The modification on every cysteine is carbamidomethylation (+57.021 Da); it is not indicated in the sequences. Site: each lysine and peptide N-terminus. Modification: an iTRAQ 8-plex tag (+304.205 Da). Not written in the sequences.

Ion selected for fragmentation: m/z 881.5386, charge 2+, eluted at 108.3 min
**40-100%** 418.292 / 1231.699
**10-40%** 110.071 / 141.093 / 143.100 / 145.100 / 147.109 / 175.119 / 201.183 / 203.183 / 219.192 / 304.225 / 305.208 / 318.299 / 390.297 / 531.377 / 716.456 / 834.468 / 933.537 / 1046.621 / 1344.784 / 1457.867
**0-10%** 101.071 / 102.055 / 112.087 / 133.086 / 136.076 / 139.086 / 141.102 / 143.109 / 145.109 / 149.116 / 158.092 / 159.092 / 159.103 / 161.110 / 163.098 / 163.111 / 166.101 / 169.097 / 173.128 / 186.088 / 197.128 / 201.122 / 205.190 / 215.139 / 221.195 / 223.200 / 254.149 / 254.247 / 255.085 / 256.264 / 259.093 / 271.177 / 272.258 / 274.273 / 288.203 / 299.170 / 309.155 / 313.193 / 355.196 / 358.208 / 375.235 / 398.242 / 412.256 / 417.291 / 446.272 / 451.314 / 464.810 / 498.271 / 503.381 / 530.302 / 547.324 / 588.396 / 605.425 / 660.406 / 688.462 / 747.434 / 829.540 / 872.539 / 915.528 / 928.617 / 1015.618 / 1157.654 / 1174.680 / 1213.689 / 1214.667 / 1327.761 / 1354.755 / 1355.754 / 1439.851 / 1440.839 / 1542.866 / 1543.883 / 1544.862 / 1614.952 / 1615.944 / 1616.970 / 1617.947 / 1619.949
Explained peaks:
- 175.119: y1 +R
- 288.203: y2 +L
- 375.235: y3 +S
- 446.272: y4 +A
- 547.324: y5 +T
- 660.406: y6 +I
- 747.434: y7 +S
- 834.468: y8 +S
- 933.537: y9 +V
- 1046.621: y10 +I
- 1174.680: y11 +Q
- 1231.699: y12 +G
- 1344.784: y13 +I
- 418.292: b1 +L
- 531.377: b2 +I
- 588.396: b3 +G
- 716.456: b4 +Q
- 829.540: b5 +I
- 928.617: b6 +V
- 158.092: y1-NH3
- 271.177: y2-NH3
- 358.208: y3-NH3
- 915.528: y9-H2O
- 1157.654: y11-NH3
- 1213.689: y12-H2O
- 1214.667: y12-NH3
- 1327.761: y13-NH3
- 390.297: a1
- 503.381: a2
- 688.462: a4
- 872.539: prec-H2O^2+
- 173.128: SI-CO internal
- 186.088: GQ internal
- 197.128: IT-H2O internal
- 201.122: SI internal
- 215.139: IT internal
- 299.170: IGQ internal
- 398.242: GQIV internal
- 412.256: IGQI internal
- 101.071: immonium Q
- 112.087: immonium R-NH3
Peptide matches: {"LIGQIVSSITASLR": "99%"}
Modifications: only the fixed ones; Formula: C71[13C]7H140N21[15N]O23; Theoretical neutral mass: 1761.0667 Da; Error: -2.3 ppm; Backbone bonds with an ion: 13 of 13; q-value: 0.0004; Neutral mass: 1761.063 Da; Stretches of unproven order: none

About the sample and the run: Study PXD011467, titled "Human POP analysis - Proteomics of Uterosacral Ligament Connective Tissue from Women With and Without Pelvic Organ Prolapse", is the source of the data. The sample was prepared from Homo sapiens. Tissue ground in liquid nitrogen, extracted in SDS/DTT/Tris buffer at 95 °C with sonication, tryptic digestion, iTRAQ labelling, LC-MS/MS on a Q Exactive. The sample: material: uterosacral ligament connective tissue. Digestion enzyme: trypsin. MS instrument: Q Exactive.